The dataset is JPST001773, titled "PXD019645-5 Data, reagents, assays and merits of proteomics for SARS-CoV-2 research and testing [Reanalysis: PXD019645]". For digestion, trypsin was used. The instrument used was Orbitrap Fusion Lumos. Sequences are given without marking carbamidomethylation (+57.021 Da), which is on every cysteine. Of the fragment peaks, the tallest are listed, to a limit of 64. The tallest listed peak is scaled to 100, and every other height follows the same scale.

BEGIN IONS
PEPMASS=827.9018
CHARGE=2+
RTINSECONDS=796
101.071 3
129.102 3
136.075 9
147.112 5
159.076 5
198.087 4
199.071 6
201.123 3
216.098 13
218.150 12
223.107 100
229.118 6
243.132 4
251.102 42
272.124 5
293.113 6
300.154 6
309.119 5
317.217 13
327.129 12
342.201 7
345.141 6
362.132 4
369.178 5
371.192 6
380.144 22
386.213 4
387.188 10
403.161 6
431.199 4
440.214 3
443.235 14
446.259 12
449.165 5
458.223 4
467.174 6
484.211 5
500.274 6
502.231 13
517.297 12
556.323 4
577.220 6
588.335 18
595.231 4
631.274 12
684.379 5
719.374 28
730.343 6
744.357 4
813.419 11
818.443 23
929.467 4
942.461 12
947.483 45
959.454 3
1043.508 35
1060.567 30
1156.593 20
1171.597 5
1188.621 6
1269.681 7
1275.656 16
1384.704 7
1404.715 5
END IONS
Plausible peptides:
* SYESQIEVMAAEVAK - very high, 99%
Modifications: none; Molecular formula: C71H115N17O26S; Calculated monoisotopic mass: 1653.7920 Da; Error: -1.8 ppm; Neutral mass: 1653.789 Da; Residues whose order the peaks leave open: S1-Y2
Marked peaks:
imm(Q) 101.071
y1-H2O 129.102
imm(Y) 136.075
y1 147.112
int. SQ-H2O 198.087
y2-NH3 201.123
int. SQ 216.098
y2 218.150
a2 223.107
int. EV 229.118
int. IE 243.132
b2 251.102
int. AAE 272.124
int. YE 293.113
int. AEV 300.154
y3 317.217
int. ESQ-H2O 327.129
int. IEV 342.201
int. ESQ 345.141
b3-H2O 362.132
int. QIE 371.192
b3 380.144
int. MAAE 403.161
y4 446.259
b4-H2O 449.165
int. ESQI 458.223
b4 467.174
y5-NH3 500.274
y5 517.297
b5-H2O 577.220
y6 588.335
b5 595.231
y7 719.374
y8 818.443
y9-H2O 929.467
y9 947.483
y10 1060.567
y11-NH3 1171.597
y11 1188.621
y12 1275.656